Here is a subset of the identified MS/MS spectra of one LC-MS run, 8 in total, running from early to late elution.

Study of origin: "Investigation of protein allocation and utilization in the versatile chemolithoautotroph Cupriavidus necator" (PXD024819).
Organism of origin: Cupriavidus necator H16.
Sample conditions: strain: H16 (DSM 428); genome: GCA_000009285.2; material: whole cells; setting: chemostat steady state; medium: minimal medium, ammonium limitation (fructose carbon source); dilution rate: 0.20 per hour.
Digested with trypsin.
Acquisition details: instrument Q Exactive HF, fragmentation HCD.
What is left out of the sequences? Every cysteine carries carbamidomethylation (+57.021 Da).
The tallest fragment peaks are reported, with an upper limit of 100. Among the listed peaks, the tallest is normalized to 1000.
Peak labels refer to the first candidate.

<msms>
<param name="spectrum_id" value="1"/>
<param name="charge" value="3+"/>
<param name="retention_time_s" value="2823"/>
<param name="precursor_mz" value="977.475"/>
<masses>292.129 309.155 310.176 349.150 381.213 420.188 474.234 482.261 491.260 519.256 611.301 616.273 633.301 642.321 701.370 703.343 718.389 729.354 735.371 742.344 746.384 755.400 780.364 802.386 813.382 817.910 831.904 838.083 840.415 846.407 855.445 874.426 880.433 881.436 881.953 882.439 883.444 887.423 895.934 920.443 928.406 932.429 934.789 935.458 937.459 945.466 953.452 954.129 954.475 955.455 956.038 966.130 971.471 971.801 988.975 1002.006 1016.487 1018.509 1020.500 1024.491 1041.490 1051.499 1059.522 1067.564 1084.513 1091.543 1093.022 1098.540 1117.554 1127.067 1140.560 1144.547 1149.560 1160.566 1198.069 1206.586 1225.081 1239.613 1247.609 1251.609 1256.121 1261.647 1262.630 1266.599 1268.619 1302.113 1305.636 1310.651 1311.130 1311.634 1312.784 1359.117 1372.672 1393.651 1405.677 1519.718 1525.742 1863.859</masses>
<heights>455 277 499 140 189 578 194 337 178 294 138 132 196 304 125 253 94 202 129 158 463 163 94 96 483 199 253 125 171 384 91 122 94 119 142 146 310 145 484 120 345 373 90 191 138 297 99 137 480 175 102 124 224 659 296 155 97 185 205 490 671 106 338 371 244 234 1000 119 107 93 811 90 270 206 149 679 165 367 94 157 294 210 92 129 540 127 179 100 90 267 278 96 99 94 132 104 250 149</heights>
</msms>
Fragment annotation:
292.13: b3
310.18: y2
349.15: internal-GYQ
381.21: y3
420.19: b4
482.26: y4
491.26: a5
519.26: b5
611.30: y5
616.27: b6-NH3
633.30: b6
703.34: y12++
718.39: a7
729.35: b7-NH3
742.34: y6
746.38: b7
813.38: y7
831.90: b16++
846.41: y15++
855.45: a8
880.43: y24+++
883.44: b8
887.42: b17-NH3++
895.93: b17++
928.41: y8
932.43: y17++
934.79: y25+++
937.46: b9-NH3
945.47: b18++
954.48: b9
971.47: prec-H2O+++
971.80: prec-NH3+++
988.98: y18++
1002.01: b19++
1024.49: y19++
1041.49: y9
1059.52: b20++
1067.56: b10
1084.51: y20-NH3++
1093.02: y20++
1140.56: y10
1149.56: y21++
1160.57: b22++
1198.07: y22-NH3++
1206.59: y22++
1225.08: b23++
1239.61: b12
1247.61: y23-NH3++
1256.12: y23++
1266.60: b24-H2O++
1268.62: y11
1302.11: b25-H2O++
1310.65: b13
1311.13: b25++
1311.63: y24-NH3++
1405.68: y12
1519.72: y13
1525.74: b15
1863.86: y17
Best candidate: AGYQVNIHAIGDATNHQVLDAMETAYK
Posterior probability: 99%
Modified residues: none

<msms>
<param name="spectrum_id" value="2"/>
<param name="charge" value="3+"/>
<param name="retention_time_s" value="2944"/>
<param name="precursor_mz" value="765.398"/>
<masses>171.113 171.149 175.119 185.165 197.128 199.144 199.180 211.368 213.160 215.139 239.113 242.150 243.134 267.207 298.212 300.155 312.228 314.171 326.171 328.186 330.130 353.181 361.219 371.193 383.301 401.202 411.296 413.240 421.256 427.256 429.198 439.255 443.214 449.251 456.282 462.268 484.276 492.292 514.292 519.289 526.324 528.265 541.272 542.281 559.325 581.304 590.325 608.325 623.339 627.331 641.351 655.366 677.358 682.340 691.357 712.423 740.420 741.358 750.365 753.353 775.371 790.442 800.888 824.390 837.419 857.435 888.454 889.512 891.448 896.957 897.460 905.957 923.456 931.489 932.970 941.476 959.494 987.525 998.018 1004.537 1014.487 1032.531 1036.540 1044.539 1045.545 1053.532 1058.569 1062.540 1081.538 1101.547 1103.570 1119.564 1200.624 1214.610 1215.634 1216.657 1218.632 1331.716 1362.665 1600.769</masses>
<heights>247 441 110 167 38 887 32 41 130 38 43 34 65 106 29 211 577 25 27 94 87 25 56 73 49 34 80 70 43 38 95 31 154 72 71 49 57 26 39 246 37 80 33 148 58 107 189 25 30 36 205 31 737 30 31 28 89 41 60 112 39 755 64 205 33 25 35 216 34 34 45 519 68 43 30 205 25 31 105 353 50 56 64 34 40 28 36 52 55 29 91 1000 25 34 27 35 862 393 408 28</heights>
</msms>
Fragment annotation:
171.11: b2
175.12: y1
300.16: b3
314.17: internal-ELA
328.19: internal-DLV
413.24: b4
427.26: internal-LELA
449.25: internal-PITH
456.28: a5
484.28: b5
581.30: y5
677.36: b13-H2O++
741.36: y14-H2O++
750.37: y14++
753.35: y7
800.89: y15++
824.39: y8
896.96: y17-H2O++
897.46: y17-H2O++ isotope
905.96: y17++
923.46: y9
932.97: y18-NH3++
941.48: y18++
998.02: y19++
1036.54: y10
1053.53: y20-H2O++
1062.54: y20++
1362.67: y13
1600.77: y15
Best candidate: GLELAPITHPNDLVAGDTASFR
Posterior probability: 99%
Modified residues: none
Likely co-fragmented peptide: VVIVDDVISAGTSVR (2+), giving b2 199.14, b3 312.23, y3 361.22, b4 411.30, y4 462.27, y5 519.29, b5 526.32, y6 590.33, b6 641.35, b7 740.42, y8 790.44, y9 889.51, y10 1004.54, y11 1119.56, y12 1218.63, y13 1331.72

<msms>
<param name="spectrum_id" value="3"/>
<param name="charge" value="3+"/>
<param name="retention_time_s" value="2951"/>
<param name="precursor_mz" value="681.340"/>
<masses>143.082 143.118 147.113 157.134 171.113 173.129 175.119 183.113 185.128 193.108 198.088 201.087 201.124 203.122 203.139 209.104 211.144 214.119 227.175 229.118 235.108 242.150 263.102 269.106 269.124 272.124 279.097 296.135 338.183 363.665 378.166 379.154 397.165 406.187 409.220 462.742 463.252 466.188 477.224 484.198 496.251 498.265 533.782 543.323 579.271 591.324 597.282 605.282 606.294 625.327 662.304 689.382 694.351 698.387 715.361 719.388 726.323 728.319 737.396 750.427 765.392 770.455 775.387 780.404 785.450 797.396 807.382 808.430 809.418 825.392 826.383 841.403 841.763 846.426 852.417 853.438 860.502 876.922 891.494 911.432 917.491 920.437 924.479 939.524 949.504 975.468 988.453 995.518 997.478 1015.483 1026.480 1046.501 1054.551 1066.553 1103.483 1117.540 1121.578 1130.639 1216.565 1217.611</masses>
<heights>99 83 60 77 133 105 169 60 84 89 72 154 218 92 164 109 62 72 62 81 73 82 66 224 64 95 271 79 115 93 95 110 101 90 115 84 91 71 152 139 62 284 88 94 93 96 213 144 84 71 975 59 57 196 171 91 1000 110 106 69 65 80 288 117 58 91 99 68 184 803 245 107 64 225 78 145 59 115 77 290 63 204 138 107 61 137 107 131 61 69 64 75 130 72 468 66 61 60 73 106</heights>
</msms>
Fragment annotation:
173.13: internal-SL-CO
183.11: internal-SL-H2O
185.13: y2-H2O
201.12: internal-SL
203.14: y2
209.10: internal-HA
229.12: internal-EV
242.15: internal-LQ
269.11: b2
279.10: internal-YD
296.14: internal-HAS
338.18: internal-SLH
363.67: b6++
378.17: internal-VYD
379.15: b3-H2O
397.17: b3
409.22: internal-SLHA
466.19: b4-H2O
484.20: b4
498.27: y5
579.27: b5-H2O
597.28: b5
698.39: y7
726.32: b6
797.40: a7
807.38: b7-H2O
808.43: y8-H2O
809.42: y8-NH3
825.39: b7
841.40: b14++
876.92: b15++
911.43: b16-H2O++
920.44: b16++
939.52: y9
988.45: b8
1054.55: y10
1103.48: b9
1216.57: b10
1217.61: y11
Best candidate: HMQSLEVYDLQSLHASLA
Posterior probability: 99%
Modified residues: none

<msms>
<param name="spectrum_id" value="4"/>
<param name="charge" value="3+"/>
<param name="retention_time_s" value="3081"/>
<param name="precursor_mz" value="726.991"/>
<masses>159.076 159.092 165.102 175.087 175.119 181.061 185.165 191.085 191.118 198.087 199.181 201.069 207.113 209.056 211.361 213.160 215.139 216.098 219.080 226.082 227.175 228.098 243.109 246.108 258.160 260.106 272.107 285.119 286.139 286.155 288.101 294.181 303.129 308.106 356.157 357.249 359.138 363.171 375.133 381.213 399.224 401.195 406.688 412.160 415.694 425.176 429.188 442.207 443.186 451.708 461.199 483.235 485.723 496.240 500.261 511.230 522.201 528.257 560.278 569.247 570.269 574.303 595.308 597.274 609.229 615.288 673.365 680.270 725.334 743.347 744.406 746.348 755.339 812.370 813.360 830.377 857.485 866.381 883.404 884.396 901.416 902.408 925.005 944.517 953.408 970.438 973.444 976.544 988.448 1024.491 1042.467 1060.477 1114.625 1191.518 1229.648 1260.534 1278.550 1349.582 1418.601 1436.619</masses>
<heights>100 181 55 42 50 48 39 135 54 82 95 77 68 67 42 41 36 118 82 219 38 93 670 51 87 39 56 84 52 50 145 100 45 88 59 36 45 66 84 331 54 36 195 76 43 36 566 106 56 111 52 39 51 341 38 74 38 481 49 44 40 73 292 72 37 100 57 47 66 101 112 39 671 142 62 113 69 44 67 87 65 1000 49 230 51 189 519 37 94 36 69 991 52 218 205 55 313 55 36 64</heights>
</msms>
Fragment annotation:
159.08: internal-SA
159.09: imm W
191.09: internal-SM-CO
198.09: internal-SQ-H2O
201.07: internal-SM-H2O
216.10: internal-SQ
219.08: internal-SM
226.08: b2-NH3
228.10: internal-SAS-H2O
243.11: b2
246.11: internal-SAS
258.16: internal-WV-CO
260.11: internal-CV
285.12: internal-SQS-H2O
286.16: internal-WV
294.18: y2
303.13: internal-SQS
308.11: internal-FC
375.13: internal-CVD
381.21: y3
401.20: a3
412.16: b3-NH3
429.19: b3
451.71: y7++
496.24: y4
500.26: a4
511.23: b4-NH3
522.20: internal-FCVD
528.26: b4
595.31: y5
597.27: b5-H2O
615.29: b5
725.33: b6-H2O
743.35: b6
755.34: y6
812.37: b7-H2O
813.36: b7-NH3
830.38: b7
883.40: b8-H2O
884.40: b8-NH3
901.42: b8
902.41: y7
970.44: b9-H2O
973.44: y8
988.45: b9
1042.47: y9-H2O
1060.48: y9
1191.52: y10
1260.53: b12-NH3
1278.55: y11
1349.58: y12
1418.60: y13-H2O
1436.62: y13
Best candidate: NQWVSQSASMSAFCVDSFK
Posterior probability: 99%
Modified residues: only the fixed ones

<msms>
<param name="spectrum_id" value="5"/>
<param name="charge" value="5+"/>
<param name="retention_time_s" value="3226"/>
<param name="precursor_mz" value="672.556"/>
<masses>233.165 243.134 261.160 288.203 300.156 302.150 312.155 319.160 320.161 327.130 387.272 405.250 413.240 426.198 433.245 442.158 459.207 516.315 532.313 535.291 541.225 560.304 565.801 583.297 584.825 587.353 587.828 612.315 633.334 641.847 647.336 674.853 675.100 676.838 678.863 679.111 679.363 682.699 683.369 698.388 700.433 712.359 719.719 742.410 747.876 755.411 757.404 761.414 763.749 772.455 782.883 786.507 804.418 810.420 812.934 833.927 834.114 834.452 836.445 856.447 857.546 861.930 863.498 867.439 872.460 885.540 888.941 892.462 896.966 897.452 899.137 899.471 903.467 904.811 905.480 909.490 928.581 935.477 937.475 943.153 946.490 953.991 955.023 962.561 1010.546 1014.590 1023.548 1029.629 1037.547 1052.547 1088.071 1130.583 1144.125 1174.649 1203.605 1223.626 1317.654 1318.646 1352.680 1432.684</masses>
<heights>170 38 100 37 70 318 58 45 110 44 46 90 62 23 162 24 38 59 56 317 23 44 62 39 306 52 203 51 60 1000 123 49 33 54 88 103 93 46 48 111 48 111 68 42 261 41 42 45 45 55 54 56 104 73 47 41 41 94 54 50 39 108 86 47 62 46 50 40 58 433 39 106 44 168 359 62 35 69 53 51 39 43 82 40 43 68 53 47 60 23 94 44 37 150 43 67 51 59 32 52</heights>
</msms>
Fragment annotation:
233.17: internal-FI-CO
261.16: internal-FI
288.20: y2
302.15: b3-H2O
312.16: internal-VDP
320.16: b3
327.13: internal-PDN
387.27: y3
405.25: a4
426.20: internal-PDNV
433.25: b4
442.16: internal-DPDN
516.32: y4
532.31: b5
535.29: y9++
584.83: y10++
633.33: y11-NH3++
641.85: y11++
647.34: b6
682.70: y18+++
698.39: y12++
742.41: y6
755.41: y13++
834.11: y22+++
834.45: y22+++ isotope
856.45: y7
872.46: y23+++
896.97: y16-NH3++
904.81: y24+++
905.48: y16++
943.15: y25+++
955.02: y17++
1023.55: y18++
1052.55: y9-NH3
1144.13: y20++
Best candidate: ATFIVDPDNVIQHVSVNNLNVGRNPEEVLR
Posterior probability: 99%
Modified residues: none

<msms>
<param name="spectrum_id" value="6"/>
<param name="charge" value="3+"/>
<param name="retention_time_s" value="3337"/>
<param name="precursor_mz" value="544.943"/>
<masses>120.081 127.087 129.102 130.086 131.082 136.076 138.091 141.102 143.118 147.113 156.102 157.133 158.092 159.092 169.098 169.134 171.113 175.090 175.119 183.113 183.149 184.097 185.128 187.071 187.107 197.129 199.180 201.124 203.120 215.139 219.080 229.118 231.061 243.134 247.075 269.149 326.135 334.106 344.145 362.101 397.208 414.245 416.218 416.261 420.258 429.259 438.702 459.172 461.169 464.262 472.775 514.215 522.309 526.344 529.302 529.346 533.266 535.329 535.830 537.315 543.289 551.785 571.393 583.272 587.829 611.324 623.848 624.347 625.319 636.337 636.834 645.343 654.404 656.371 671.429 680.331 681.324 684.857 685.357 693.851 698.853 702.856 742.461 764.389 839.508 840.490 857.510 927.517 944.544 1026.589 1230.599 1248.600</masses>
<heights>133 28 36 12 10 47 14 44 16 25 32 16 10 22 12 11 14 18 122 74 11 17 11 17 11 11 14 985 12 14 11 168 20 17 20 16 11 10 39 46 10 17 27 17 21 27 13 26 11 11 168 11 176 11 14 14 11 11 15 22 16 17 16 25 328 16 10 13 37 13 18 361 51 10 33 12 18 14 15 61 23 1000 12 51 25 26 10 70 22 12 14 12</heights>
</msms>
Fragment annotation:
157.13: internal-AL-CO
158.09: y1-NH3
159.09: imm W
169.10: internal-VS-H2O
175.12: y1
185.13: internal-AL
187.11: internal-VS
201.12: a2
219.08: internal-DM-CO
229.12: b2
231.06: internal-DD
247.08: internal-DM
326.14: b3-H2O
344.15: b3
362.10: internal-DDM
429.26: y7++
459.17: b4
461.17: internal-DDMV
464.26: y8-NH3++
472.78: y8++
522.31: y9++
526.34: y4-NH3
587.83: y10++
636.34: y11-H2O++
636.83: y11-NH3++
645.34: y11++
654.40: y6-NH3
671.43: y6
693.85: y12-H2O++
702.86: y12++
840.49: y7-NH3
857.51: y7
927.52: y8-NH3
944.54: y8
1026.59: y9-NH3
Best candidate: DLDDMVSWGALVRR
Posterior probability: 99%
Modified residues: none

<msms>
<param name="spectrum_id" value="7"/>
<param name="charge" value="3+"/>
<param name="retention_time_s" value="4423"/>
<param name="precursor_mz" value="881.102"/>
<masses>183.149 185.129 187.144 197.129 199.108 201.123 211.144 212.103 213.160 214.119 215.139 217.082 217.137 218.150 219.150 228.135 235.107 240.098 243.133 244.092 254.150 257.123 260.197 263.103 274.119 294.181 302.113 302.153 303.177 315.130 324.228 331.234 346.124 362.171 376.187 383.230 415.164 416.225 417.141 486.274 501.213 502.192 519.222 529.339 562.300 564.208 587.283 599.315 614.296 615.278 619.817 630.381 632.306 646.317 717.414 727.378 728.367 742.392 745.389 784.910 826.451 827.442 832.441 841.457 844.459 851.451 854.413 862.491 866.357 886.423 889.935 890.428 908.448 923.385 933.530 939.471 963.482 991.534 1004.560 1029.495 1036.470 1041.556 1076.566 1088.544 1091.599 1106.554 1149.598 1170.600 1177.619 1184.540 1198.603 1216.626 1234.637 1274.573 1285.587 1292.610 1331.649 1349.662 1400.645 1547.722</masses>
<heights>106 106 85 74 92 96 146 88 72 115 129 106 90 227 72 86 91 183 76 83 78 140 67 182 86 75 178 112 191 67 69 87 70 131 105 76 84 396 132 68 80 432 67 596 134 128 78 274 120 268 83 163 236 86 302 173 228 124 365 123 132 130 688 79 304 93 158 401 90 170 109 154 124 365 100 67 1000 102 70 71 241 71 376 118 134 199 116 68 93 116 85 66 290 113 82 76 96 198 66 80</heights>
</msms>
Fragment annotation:
185.13: internal-IA
187.14: internal-TL-CO
197.13: internal-TL-H2O
199.11: internal-TP
201.12: y2-NH3
213.16: internal-IV
215.14: internal-TL
218.15: y2
235.11: internal-FD-CO
240.10: b2-NH3
257.12: b2
263.10: internal-FD
274.12: internal-DW-CO
302.11: internal-DW
331.23: y3
362.17: internal-VFD
376.19: internal-FDL
383.23: internal-PTIA
417.14: internal-DWD
501.21: b4-H2O
502.19: b4-NH3
519.22: b4
529.34: y5
564.21: internal-FDWD
614.30: b5-H2O
615.28: b5-NH3
630.38: y6
632.31: b5
717.41: y7
727.38: b6-H2O
728.37: b6-NH3
745.39: b6
826.45: b7-H2O
832.44: y8
844.46: b7
890.43: y16-H2O++
963.48: y9
991.53: b8
1076.57: y10
1088.54: b9-H2O
1106.55: b9
1177.62: y11
1216.63: y12-H2O
1234.64: y12
1331.65: y13-H2O
1349.66: y13
1547.72: b13-H2O
Best candidate: QQFDLIVFDWDGTLMDSTPTIAK
Posterior probability: 99%
Modified residues: none

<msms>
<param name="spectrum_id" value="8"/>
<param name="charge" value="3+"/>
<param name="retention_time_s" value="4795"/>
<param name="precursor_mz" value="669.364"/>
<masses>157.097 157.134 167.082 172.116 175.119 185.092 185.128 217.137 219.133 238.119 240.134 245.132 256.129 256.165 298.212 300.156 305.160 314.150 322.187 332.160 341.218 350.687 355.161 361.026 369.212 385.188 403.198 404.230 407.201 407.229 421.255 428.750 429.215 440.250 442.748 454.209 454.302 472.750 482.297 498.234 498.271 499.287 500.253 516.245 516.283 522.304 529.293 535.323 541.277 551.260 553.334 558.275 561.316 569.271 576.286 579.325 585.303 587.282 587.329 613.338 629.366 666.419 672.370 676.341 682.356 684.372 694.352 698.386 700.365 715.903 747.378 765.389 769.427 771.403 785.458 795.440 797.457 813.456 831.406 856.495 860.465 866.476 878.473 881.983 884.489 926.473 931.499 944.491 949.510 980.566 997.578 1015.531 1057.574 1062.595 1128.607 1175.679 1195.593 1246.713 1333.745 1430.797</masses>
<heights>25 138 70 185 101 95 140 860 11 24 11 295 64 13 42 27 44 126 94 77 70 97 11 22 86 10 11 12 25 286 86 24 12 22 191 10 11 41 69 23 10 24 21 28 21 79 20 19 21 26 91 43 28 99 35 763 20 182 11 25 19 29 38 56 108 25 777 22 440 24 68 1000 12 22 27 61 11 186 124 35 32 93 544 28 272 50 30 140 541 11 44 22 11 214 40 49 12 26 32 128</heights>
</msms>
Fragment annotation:
157.10: internal-PS-CO
157.13: internal-AI-CO
167.08: internal-PS-H2O
175.12: y1
185.09: internal-PS
185.13: internal-AI
217.14: a2
238.12: internal-PSA-H2O
245.13: b2
256.13: internal-PSA
256.17: internal-ALA
298.21: internal-AIL
300.16: internal-LAD
305.16: y2-NH3
314.15: internal-PSF-H2O
322.19: y2
332.16: internal-PSF
369.21: internal-PSAI
403.20: internal-FPSA
404.23: y3-NH3
421.26: y3
429.22: b4
482.30: internal-PSAIL
516.25: internal-PSFPS
522.30: y4
553.33: internal-PSAILA
558.28: b5-H2O
561.32: y5-H2O
576.29: b5
579.33: y5
587.28: internal-PSFPSA
676.34: y6-H2O
694.35: y6
715.90: y14++
747.38: y7-H2O
765.39: y7
831.41: b8
860.47: y8-H2O
878.47: y8
926.47: b9-H2O
931.50: y9-H2O
944.49: b9
949.51: y9
1057.57: b10
1062.60: y10
1128.61: b11
1175.68: y11
1246.71: y12
1333.75: y13
1430.80: y14
Best candidate: MLPSFPSAILALADGTVFR
Posterior probability: 99%
Modified residues: none